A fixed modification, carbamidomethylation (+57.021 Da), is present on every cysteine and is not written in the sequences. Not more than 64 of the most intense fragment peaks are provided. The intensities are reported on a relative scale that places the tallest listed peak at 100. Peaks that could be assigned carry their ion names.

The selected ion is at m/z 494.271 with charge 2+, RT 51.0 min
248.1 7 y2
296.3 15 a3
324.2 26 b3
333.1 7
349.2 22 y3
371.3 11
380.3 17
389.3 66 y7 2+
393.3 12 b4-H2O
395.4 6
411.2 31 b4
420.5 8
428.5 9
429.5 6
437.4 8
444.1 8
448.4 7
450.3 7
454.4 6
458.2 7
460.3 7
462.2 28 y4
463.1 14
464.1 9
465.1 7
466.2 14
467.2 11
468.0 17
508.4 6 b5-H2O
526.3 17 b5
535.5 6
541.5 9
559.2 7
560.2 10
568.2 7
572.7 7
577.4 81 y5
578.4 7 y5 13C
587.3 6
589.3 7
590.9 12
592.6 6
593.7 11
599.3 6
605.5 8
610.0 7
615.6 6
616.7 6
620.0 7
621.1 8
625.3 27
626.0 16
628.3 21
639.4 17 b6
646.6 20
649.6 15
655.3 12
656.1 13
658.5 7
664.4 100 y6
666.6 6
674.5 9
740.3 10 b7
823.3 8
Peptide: [Gln->pyro-Glu]-QVLSDLTTK
Assignment confidence: 99%
Close rivals: none
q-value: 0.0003 | Protein: Ufm1-specific protease 2 (Ufsp2, Q99K23) | Taxon: Mus musculus | Precursor neutral mass: 986.527 Da | Stretches of unproven order: Q1-V2, T8-K9

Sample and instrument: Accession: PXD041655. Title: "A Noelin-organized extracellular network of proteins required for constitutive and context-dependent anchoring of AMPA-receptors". The study covers Mus musculus and Rattus norvegicus. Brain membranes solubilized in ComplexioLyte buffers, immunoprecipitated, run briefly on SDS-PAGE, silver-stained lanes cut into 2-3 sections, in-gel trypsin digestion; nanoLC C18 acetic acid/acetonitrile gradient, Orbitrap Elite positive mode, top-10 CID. Conditions of this sample: method: Orbitrap Elite, nanoLC-MS/MS, CID top-10, positive; genotype: wild type; treatment: affinity purification with anti-GluA1-4 antibody mix. Protein cleavage by trypsin. Fragmentation by CID. MS2 resolution: low (0.5 m/z tolerance).